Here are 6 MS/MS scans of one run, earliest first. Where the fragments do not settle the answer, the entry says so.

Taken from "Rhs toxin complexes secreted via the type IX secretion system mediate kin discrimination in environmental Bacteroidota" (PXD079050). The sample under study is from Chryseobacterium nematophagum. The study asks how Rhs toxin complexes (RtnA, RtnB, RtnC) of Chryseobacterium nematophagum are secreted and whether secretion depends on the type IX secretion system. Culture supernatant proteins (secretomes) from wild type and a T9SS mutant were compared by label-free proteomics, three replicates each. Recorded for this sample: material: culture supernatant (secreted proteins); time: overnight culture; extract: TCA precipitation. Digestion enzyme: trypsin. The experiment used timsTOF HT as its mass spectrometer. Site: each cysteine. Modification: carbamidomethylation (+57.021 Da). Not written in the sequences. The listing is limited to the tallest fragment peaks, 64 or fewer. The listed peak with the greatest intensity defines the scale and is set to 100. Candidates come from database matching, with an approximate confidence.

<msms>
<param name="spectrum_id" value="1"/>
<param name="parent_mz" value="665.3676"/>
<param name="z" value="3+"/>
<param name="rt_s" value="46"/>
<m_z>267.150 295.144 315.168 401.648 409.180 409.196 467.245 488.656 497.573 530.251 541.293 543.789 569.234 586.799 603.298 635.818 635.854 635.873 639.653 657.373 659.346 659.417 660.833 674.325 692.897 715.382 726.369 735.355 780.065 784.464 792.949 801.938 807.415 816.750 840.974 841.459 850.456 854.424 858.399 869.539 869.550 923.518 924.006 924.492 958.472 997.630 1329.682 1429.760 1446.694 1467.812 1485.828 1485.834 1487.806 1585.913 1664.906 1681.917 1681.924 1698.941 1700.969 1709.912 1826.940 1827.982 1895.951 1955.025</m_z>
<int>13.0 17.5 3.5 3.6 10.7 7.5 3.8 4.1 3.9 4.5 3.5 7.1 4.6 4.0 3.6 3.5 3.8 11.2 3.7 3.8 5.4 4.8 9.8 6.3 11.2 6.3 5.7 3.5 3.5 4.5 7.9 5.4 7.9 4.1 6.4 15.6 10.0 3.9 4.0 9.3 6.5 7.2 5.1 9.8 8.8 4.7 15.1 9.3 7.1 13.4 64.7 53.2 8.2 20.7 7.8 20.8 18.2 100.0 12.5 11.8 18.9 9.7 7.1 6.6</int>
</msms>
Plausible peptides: none found

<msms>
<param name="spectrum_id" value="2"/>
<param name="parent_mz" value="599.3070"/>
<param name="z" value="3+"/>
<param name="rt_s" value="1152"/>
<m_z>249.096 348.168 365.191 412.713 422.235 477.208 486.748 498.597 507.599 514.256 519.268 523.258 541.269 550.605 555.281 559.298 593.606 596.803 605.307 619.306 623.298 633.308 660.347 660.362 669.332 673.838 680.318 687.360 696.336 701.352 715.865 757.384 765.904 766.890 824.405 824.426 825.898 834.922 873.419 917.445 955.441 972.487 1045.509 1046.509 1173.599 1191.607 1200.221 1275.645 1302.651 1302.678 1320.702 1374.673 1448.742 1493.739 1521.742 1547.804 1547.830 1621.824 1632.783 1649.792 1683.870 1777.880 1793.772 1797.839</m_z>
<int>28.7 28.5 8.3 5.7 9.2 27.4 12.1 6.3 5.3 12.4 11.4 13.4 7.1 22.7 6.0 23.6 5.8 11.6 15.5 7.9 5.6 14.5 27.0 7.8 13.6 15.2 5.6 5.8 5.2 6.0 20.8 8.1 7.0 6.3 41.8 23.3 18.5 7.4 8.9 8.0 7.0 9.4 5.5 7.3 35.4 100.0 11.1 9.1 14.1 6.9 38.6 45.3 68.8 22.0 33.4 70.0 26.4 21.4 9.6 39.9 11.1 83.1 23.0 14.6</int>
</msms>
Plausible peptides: not identified

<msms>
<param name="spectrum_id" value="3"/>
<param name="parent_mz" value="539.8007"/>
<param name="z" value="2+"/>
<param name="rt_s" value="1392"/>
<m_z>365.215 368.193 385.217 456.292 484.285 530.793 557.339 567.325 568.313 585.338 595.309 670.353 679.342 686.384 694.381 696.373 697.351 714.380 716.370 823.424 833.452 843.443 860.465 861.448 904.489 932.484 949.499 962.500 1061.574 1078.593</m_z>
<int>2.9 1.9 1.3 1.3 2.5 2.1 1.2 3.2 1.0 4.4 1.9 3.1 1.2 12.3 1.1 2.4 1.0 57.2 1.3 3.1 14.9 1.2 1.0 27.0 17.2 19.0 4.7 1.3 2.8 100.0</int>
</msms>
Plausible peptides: no confident match

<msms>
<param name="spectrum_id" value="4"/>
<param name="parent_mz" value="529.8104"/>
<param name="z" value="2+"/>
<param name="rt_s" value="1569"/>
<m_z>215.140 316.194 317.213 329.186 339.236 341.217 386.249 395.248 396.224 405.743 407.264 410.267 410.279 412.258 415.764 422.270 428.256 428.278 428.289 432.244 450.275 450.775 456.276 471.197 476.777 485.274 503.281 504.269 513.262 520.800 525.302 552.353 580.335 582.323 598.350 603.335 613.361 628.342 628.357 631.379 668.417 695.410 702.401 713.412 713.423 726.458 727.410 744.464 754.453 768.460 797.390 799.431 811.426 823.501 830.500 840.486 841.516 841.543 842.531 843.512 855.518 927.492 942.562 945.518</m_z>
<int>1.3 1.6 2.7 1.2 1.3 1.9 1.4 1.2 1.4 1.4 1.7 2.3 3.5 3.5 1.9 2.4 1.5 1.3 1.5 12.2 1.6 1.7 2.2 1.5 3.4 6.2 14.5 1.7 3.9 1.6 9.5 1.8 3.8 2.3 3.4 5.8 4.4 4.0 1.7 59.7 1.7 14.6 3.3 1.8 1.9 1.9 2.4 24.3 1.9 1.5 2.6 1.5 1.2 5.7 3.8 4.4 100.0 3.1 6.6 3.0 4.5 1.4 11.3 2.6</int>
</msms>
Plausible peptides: no peptide assigned

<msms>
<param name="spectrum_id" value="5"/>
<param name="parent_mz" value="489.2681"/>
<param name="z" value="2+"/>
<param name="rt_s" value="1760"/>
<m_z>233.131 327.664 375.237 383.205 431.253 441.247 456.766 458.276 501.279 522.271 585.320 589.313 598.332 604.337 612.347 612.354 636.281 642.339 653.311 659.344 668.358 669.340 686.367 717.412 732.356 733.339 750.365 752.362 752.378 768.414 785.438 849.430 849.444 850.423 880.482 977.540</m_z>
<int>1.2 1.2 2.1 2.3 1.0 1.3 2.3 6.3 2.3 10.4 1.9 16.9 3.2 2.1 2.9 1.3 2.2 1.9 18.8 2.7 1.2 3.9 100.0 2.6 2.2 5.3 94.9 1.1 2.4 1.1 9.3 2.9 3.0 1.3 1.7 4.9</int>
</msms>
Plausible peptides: none found

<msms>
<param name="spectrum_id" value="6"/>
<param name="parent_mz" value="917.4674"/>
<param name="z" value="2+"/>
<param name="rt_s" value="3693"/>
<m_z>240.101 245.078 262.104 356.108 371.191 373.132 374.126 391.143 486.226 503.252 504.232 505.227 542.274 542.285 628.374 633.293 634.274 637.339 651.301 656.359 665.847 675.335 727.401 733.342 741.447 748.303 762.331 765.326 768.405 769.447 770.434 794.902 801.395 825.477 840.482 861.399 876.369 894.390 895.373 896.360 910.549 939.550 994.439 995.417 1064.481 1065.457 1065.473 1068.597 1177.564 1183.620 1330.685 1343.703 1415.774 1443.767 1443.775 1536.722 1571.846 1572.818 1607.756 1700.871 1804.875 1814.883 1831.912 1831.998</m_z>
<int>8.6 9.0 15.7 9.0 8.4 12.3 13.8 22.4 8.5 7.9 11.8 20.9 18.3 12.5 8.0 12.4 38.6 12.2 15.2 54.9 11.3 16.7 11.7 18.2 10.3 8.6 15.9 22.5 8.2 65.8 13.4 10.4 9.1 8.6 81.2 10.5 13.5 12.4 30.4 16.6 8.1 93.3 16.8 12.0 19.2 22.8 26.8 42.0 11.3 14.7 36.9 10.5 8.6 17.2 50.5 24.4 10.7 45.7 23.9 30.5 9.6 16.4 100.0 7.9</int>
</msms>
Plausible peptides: unknown